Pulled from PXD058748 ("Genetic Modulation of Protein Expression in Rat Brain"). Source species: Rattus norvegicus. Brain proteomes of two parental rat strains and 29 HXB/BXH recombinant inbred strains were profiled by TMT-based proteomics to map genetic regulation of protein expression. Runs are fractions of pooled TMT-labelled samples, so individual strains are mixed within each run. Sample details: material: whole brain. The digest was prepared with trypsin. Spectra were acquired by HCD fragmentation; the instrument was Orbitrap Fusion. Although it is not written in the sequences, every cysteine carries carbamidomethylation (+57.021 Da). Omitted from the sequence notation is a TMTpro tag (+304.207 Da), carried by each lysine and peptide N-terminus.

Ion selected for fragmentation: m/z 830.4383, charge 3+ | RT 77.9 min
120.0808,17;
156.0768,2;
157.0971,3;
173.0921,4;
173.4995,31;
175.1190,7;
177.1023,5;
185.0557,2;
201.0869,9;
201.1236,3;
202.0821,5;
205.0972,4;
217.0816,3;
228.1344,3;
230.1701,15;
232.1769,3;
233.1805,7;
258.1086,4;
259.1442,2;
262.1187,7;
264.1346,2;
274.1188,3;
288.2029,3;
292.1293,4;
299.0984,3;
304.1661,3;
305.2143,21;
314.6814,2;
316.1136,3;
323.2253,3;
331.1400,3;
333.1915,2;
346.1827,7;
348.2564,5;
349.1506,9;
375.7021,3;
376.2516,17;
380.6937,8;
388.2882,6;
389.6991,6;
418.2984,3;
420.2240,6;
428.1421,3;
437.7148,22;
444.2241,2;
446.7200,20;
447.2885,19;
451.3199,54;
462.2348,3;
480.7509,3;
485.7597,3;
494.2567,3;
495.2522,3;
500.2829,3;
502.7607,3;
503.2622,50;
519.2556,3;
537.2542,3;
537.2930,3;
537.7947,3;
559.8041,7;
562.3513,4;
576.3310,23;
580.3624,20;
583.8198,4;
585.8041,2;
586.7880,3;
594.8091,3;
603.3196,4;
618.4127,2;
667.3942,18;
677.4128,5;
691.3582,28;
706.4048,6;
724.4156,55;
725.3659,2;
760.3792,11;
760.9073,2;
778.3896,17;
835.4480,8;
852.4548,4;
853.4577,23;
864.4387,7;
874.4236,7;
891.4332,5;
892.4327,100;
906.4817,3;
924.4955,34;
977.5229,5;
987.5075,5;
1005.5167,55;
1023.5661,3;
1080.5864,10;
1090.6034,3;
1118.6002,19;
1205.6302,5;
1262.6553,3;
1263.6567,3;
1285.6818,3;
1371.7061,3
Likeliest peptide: AAEDSNLISGFGVAEGSEK (secure, 99%)
Formula: C95[13C]14H175N23[15N]4O38 | Theoretical neutral mass: 2488.2942 Da | Backbone bonds with an ion: 18 of 18 | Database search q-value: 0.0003 | Precursor neutral mass: 2488.293 Da
Peak identities:
| m/z | ion |
|---|---|
| 120.08 | F immonium |
| 157.10 | internal GV |
| 173.09 | internal AE-28 |
| 177.10 | internal GF-28 |
| 201.09 | internal AE |
| 201.12 | internal IS |
| 202.08 | internal SN |
| 205.10 | internal GF |
| 217.08 | internal SE |
| 228.13 | internal NL |
| 258.11 | internal AEG |
| 262.12 | internal GFG |
| 274.12 | internal SGF-18 |
| 292.13 | internal SGF |
| 304.17 | internal FGV |
| 305.21 | whole tag |
| 316.11 | internal AED |
| 348.26 | a1 |
| 349.15 | internal SGFG |
| 376.25 | b1 |
| 447.29 | b2 |
| 451.32 | y1 |
| 562.35 | y2-18 |
| 576.33 | b3 |
| 580.36 | y2 |
| 667.39 | y3 |
| 691.36 | b4 |
| 706.40 | y4-18 |
| 724.42 | y4 |
| 760.38 | b5-18 |
| 778.39 | b5 |
| 835.45 | y5-18 |
| 853.46 | y5 |
| 864.44 | a6 |
| 874.42 | b6-18 |
| 892.43 | b6 |
| 906.48 | y6-18 |
| 924.50 | y6 |
| 977.52 | a7 |
| 987.51 | b7-18 |
| 1005.52 | b7 |
| 1023.57 | y7 |
| 1080.59 | y8 |
| 1090.60 | a8 |
| 1118.60 | b8 |
| 1205.63 | b9 |
| 1262.66 | b10 |
| 1263.66 | b10 isotope |
| 1371.71 | y11 |